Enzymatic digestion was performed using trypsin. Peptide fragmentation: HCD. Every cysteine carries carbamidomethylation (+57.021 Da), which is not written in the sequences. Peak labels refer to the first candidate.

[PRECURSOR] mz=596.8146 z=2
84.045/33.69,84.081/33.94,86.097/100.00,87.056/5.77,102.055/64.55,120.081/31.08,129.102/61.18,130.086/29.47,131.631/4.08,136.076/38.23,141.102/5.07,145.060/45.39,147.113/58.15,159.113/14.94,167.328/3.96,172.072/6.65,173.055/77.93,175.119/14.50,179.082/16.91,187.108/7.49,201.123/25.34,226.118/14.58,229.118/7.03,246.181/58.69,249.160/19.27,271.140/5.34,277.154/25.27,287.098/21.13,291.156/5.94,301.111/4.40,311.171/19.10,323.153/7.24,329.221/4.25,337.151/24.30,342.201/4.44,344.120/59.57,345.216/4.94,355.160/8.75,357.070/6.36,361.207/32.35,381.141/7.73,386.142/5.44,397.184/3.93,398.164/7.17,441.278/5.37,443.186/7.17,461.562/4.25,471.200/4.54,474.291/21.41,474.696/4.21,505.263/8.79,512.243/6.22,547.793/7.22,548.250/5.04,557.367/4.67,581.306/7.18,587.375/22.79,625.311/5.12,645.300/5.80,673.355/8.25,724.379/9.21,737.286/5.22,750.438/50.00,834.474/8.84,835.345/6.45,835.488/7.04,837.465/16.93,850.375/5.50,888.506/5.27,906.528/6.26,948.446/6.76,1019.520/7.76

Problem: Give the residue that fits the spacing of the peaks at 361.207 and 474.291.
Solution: Taking the difference yields 113.084, in agreement with leucine or isoleucine (L/I), residue mass 113.084.

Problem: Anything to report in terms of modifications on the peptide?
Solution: Yes, list carbamylation on the N-terminus.

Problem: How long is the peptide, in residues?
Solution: Residue count: 10.

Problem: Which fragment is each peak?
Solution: 147.113 (y1) | 246.181 (y2) | 361.207 (y3) | 474.291 (y4) | 587.375 (y5) | 750.438 (y6) | 906.528 (y8) | 173.055 (b1) | 287.098 (b2) | 344.120 (b3) | 443.186 (b4) | 129.102 (y1-H2O) | 130.086 (y1-NH3) | 145.060 (a1) | 172.072 (int(NG)) | 201.123 (int(ID-CO)) | 229.118 (int(ID)) | 249.160 (int(YL-CO)) | 271.140 (int(NGV)) | 277.154 (int(YL)) | 342.201 (int(LID)) | 505.263 (int(YLID)) | 84.045 (immonium E-H2O) | 84.081 (immonium K-NH3) | 86.097 (immonium L/I) | 87.056 (immonium N) | 102.055 (immonium E) | 136.076 (immonium Y)

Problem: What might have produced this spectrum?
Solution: [Carbamyl]-ENGVYLIDVK
Probability: 0.99
Competing matches: nothing close

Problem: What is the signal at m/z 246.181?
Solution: m/z 246.181 is y2: the last 2 residues (VK), charge 1+.